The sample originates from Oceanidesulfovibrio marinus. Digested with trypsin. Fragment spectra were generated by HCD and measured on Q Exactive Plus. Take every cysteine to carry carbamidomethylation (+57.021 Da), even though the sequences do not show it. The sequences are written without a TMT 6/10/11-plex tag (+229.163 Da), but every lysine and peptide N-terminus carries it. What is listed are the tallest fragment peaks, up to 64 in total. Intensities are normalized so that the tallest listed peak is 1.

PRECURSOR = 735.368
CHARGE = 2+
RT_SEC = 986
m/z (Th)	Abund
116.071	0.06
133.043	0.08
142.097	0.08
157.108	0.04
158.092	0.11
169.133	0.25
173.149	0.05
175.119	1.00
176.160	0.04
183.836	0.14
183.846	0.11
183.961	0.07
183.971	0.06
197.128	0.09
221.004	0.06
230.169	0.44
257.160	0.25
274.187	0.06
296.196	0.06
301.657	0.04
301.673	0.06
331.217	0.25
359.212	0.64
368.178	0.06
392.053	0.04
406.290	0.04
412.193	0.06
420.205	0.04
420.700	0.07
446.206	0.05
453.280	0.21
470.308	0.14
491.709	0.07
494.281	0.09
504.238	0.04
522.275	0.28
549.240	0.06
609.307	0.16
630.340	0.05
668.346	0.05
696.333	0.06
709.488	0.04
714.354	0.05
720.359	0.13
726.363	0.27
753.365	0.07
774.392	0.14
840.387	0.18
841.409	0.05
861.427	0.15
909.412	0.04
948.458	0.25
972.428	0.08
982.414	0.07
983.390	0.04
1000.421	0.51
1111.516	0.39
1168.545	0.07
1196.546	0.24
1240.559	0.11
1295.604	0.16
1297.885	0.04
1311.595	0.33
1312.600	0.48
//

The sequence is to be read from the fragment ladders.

Precursor m/z = 735.368, charge = 2+, neutral mass = 1468.721 Da.

In the y series, reading runs from the C-terminus and begins at water plus a proton (19.018):
y1 175.119: +156.101 = R
y2 274.187: +99.068 = V
y4 470.308: +196.121 = a gap that may be P + V (this step gives no order)
y5 630.340: +160.032 = C(+57.02)
y7 774.392: +144.052 = a gap that may be G + S (this step gives no order)
y8 861.427: +87.035 = S
y9 948.458: +87.031 = S
y10 1111.516: +163.058 = Y
Taking the last y ion from MH+ leaves 358.21 = E with the terminal +229.16

Stepping through the b ions from the N-terminus, beginning from a proton (1.007):
b1 359.212: +358.205 = E with the terminal +229.16
b2 522.275: +163.063 = Y
b3 609.307: +87.032 = S
b4 696.333: +87.026 = S
b5 753.365: +57.032 = G
b6 840.387: +87.022 = S
b7 1000.421: +160.034 = C(+57.02)
b9 1196.546: +196.125 = a gap that may be P + V (this step gives no order)
b10 1295.604: +99.058 = V
How far from the last b ion to MH+ minus water? 156.11 = R

Result: EYSSGSC[196.125]VR, incomplete where a mass is shown.

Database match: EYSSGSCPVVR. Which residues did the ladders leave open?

- PV: calculated 196.121, observed 196.125
Whole peptide: calculated 1468.718 Da, measured 1468.721.

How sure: 99%
Identified fragments: 133.04 -> imm C(cam), 157.11 -> y1-H2O, 158.09 -> y1-NH3, 169.13 -> int. PV-CO, 175.12 -> y1, 197.13 -> int. PV, 230.17 -> cleaved tag, 257.16 -> y2-NH3, 274.19 -> y2, 296.20 -> int. PVV, 331.22 -> a1, 359.21 -> b1, 453.28 -> y4-NH3, 470.31 -> y4, 494.28 -> a2, 522.28 -> b2, 609.31 -> b3, 630.34 -> y5, 668.35 -> a4, 696.33 -> b4, 726.36 -> parent-H2O(2+), 753.37 -> b5, 774.39 -> y7, 840.39 -> b6, 861.43 -> y8, 948.46 -> y9, 972.43 -> a7, 982.41 -> b7-H2O, 1000.42 -> b7, 1111.52 -> y10, 1168.55 -> a9, 1196.55 -> b9, 1295.60 -> b10